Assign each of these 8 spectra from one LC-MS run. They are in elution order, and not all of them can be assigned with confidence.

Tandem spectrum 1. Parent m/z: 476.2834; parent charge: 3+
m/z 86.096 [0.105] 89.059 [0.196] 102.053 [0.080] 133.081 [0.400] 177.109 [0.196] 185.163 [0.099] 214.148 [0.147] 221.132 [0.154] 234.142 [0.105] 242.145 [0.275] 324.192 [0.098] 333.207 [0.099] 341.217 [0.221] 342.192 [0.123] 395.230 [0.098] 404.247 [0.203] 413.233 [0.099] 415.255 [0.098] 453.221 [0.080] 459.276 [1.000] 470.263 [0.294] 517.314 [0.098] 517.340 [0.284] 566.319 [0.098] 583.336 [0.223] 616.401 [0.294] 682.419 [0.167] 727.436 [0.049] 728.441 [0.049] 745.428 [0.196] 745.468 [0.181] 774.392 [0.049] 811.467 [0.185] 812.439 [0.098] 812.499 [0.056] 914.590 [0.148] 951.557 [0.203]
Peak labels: y(2) 234.14, y(3) 333.21, y(4) 404.25, y(5) 517.34, y(6) 616.40, y(7) 745.43, b(2) 242.15, b(3) 341.22, b(4) 470.26, b(5) 583.34, b(6) 682.42, b(7) 811.47, y(7)-H2O 727.44, y(7)-NH3 728.44, a(2) 214.15, int EVLA 413.23, immonium L/I 86.10, immonium E 102.05
Likeliest peptide: (+57.02)-ALVELVEVLAVSK (confidence 0.75)

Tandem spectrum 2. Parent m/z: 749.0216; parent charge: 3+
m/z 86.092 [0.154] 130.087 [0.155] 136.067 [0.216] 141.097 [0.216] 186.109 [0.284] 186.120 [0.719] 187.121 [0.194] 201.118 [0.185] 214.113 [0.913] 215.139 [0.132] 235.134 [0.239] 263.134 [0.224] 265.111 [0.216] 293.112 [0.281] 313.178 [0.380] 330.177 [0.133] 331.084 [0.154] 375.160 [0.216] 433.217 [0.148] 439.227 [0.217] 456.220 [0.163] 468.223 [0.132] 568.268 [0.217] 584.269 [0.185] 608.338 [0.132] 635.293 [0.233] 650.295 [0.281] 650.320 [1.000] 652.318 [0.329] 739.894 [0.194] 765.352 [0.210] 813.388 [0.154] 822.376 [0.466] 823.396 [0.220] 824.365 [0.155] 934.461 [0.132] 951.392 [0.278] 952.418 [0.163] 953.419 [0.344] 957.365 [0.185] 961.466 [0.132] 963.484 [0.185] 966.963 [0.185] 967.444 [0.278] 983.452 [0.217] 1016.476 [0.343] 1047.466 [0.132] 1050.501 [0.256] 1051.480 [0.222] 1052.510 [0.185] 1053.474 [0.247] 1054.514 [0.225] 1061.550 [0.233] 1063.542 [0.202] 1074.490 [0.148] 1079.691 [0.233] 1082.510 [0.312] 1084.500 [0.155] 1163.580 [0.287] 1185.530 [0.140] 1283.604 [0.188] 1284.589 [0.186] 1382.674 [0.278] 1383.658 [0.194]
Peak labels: y(3) 439.23, y(5) 650.32, y(6) 765.35, y(7) 822.38, y(8) 951.39, y(9) 1050.50, y(10) 1163.58, y(16)++ 966.96, y(17)++ 1016.48, b(2) 214.11, b(3) 313.18, b(8) 983.45, b(9) 1082.51, y(1)-NH3 130.09, a(2) 186.12, a(9) 1054.51, a(2) isotope 187.12
Likeliest peptide: NVVYEIENVLVEGDPNYEK plus a sodium ion in place of a proton (+21.982 Da), site not determined (confidence 0.90)

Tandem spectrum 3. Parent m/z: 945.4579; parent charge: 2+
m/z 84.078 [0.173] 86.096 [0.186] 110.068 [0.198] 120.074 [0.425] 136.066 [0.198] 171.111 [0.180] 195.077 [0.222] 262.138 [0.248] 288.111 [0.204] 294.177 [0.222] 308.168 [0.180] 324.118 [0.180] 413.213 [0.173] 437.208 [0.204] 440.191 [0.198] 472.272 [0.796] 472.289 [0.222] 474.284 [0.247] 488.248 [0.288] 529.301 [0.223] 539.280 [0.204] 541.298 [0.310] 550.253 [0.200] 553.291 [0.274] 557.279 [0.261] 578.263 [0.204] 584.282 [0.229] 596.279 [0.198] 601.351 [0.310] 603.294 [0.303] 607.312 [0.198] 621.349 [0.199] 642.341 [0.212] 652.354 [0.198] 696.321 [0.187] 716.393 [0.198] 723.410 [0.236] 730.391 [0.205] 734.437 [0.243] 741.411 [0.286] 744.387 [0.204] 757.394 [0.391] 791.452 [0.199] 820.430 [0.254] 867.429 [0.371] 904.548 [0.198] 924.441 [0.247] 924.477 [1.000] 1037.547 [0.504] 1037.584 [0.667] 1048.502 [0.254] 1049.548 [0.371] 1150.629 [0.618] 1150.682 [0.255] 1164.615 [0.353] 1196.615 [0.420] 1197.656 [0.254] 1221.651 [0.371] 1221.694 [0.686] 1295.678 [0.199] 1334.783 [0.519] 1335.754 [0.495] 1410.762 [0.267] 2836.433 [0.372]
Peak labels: y(2) 262.14, y(4) 472.27, y(9) 1049.55, y(10) 1196.62, y(11) 1295.68, b(2) 171.11, y(5)-H2O 601.35, y(6)-H2O 730.39, y(12)-H2O++ 696.32, b(5)-NH3 578.26, b(8)-H2O 924.48, immonium L/I 86.10
Likeliest peptide: LGFYNVFTQ(+0.98)AEFPLDK (confidence 0.65)

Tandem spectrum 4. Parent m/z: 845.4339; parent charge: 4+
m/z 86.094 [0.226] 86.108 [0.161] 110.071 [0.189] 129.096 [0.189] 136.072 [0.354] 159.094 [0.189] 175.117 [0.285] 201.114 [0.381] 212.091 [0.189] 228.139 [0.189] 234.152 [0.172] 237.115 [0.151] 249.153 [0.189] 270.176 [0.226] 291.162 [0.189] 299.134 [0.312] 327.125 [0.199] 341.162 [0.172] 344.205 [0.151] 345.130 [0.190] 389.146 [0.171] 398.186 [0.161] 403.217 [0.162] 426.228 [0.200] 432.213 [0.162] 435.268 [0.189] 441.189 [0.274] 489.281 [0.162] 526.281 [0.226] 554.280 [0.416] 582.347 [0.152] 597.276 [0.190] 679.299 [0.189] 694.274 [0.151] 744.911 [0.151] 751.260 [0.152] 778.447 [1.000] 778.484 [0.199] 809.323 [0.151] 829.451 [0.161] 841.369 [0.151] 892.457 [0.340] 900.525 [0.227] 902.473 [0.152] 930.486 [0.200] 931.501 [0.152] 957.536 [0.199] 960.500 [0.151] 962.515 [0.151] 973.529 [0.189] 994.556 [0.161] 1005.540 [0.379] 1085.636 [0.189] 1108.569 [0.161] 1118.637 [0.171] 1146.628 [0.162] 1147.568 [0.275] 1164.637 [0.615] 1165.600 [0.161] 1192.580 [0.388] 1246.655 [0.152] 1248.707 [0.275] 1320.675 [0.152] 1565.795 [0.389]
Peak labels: y(2) 234.15, y(8) 957.54, y(9) 1085.64, y(10) 1248.71, y(15)++ 829.45, b(3) 270.18, b(9) 892.46, b(10) 1005.54, b(11) 1118.64, b(13) 1246.66, b(23)++ 1147.57, immonium L/I 86.09, immonium H 110.07
Likeliest peptide: LGVEAEVHGIIGATENMIGPAAYKPD(+57.02)DILISK (confidence 0.10); LGVEAEVHGIIGATENMIGPAAYKPDD(+57.02)ILISK (confidence 0.10); LGVEAEVHGIIGATENMIGPAAYK(+57.02)PDDILISK (confidence 0.10)

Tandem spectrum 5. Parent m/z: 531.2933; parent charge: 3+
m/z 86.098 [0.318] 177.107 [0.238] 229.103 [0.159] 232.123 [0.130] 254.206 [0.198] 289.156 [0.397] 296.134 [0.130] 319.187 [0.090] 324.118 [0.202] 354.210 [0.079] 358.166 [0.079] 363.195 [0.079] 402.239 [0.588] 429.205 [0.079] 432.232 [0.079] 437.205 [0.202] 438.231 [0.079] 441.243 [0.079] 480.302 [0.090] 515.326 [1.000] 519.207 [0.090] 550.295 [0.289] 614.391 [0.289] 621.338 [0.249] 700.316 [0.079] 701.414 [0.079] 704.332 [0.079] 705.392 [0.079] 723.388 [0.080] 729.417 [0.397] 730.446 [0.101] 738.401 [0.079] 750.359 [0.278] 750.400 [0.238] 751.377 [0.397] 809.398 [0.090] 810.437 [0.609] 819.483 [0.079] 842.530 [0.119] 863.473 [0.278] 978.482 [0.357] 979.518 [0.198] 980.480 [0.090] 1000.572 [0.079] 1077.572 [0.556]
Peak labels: y(3) 289.16, y(4) 402.24, y(5) 515.33, y(6) 614.39, y(7) 729.42, y(8) 842.53, b(2) 324.12, b(3) 437.21, b(4) 550.30, b(5) 621.34, b(6) 750.36, b(7) 863.47, b(7)++ 432.23, b(8) 978.48, b(9) 1077.57, a(2) 296.13, immonium L/I 86.10
Likeliest peptide: H(+57.02)ELIAEIDVLLGGR (confidence 0.45); (+57.02)-HELIAEIDVLLGGR (confidence 0.20); HE(+57.02)LIAEIDVLLGGR (confidence 0.10)

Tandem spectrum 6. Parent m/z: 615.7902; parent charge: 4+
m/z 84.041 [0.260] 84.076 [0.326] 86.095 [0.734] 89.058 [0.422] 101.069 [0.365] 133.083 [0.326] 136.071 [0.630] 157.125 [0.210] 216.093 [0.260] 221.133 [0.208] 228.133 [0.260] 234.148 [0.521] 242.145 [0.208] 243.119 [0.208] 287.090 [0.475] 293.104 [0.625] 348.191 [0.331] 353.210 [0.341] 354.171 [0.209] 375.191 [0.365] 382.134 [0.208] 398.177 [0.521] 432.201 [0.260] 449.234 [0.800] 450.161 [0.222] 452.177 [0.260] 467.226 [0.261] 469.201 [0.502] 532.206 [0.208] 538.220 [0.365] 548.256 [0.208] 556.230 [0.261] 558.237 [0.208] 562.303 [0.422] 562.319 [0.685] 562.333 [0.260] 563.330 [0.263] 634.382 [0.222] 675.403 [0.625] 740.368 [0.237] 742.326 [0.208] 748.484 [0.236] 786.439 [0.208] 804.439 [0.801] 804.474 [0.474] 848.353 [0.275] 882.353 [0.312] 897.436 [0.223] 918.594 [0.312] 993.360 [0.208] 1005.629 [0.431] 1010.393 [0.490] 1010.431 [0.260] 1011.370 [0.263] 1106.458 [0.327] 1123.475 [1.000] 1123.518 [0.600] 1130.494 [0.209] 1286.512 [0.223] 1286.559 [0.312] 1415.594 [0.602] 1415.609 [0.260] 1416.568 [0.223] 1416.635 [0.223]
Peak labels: y(2) 234.15, y(3) 348.19, y(4) 449.23, y(5) 562.32, y(6) 675.40, y(7) 804.44, b(2) 287.09, b(8) 1010.39, b(9) 1123.48, b(10) 1286.51, b(11) 1415.59, y(4)-NH3 432.20, y(7)-H2O 786.44, b(8)-NH3 993.36, b(9)-NH3 1106.46, int DHE 382.13, immonium L/I 86.10, immonium Q 101.07, y(5) isotope 563.33
Likeliest peptide: (+57.02)-NDDNIDHEIYELQEILTNSK (confidence 0.30); NDDNIDH(+57.02)EIYELQEILTNSK (confidence 0.15); ND(+57.02)DNIDHEIYELQEILTNSK (confidence 0.15)

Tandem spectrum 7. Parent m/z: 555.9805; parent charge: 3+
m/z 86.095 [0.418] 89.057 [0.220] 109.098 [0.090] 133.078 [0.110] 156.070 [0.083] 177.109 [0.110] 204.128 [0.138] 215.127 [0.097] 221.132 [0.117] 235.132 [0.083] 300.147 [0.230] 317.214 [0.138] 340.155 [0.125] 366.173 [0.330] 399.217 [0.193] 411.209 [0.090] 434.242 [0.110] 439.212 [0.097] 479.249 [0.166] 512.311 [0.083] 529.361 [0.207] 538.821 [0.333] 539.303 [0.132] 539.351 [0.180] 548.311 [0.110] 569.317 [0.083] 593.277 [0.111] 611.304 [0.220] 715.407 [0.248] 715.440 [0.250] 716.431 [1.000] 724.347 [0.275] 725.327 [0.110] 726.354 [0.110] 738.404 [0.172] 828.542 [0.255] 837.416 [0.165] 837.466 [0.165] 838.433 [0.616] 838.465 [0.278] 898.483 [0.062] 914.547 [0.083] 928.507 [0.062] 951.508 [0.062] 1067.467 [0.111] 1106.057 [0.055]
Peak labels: y(2) 204.13, y(3) 317.21, y(5) 529.36, y(7) 715.44, y(8) 828.54, b(3) 366.17, b(4) 479.25, b(6) 724.35, b(7) 837.42, int IGE 300.15, int GELV 399.22, immonium L/I 86.10, y(7) isotope 716.43, b(7) isotope 838.43
Likeliest peptide: LDHLMNLIGELVLGK as its M+1 isotope (confidence 0.45); LDHLMN(+0.98)LIGELVLGK (confidence 0.40)

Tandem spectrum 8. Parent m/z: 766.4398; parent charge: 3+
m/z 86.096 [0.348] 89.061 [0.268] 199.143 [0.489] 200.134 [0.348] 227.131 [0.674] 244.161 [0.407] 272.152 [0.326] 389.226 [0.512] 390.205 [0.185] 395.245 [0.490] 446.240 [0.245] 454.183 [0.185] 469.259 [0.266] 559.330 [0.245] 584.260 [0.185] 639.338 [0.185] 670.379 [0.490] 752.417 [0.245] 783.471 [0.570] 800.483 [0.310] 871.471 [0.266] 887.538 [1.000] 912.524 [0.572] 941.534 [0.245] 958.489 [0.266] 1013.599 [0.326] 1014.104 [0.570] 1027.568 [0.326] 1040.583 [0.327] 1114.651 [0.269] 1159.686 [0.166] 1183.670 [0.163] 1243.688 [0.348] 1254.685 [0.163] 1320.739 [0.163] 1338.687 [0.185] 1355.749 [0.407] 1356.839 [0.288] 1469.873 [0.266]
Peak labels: y(3) 389.23, y(5) 559.33, y(7) 800.48, y(8) 887.54, y(10) 1114.65, y(11) 1243.69, y(13) 1469.87, y(18)++ 1013.60, b(2) 272.15, b(8) 941.53, b(10) 1183.67, y(7)-NH3 783.47, y(12)-NH3++ 670.38, a(2) 244.16, immonium L/I 86.10, y(18)++ isotope 1014.10
Likeliest peptide: (+57.02)-ITPYKPAILENLSQLLGLEK (confidence 0.35)

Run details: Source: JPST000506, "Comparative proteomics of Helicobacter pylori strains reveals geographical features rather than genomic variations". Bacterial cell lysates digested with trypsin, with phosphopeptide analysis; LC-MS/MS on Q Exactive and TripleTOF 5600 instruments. Conditions of this sample: organism: Helicobacter pylori. Enzymatic digestion was performed using trypsin.